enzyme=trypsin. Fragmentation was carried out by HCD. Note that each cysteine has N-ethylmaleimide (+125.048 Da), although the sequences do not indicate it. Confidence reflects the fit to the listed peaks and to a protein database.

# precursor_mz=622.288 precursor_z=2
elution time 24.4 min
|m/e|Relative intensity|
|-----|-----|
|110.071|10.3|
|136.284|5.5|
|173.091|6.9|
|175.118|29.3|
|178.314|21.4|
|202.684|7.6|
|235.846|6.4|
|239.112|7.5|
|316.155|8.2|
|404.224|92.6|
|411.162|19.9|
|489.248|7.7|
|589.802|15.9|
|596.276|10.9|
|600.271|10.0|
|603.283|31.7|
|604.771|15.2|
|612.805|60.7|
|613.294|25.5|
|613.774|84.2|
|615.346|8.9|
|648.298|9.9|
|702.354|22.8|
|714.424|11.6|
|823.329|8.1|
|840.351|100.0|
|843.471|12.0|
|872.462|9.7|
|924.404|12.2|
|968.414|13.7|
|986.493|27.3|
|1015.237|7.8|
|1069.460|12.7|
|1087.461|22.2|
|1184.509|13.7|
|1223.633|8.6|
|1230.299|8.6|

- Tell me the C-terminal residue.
  Arginine (R)

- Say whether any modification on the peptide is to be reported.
  No.

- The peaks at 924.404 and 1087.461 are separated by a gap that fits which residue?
  The gap amounts to 163.057; the matching residue is tyrosine (Y) at residue mass 163.063.

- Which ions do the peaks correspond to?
  175.12 -> y_1+; 404.22 -> y_4+; 648.30 -> y_6+; 924.40 -> y_8+; 1087.46 -> y_9+; 596.28 -> b_4+; 840.35 -> b_6+; 968.41 -> b_8+; 1069.46 -> b_9+; 316.16 -> y_3-NH3+; 823.33 -> b_6-NH3+; 613.29 -> p-H2O++; 613.77 -> p-NH3++

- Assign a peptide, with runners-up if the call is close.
  RYFEEDAGTR
ID confidence: 0.99

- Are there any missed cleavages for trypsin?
  The number of missed sites is 1: after R1.

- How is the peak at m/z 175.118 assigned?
  m/z 175.118 represents y_1+, namely the last residue (R), charge 1+.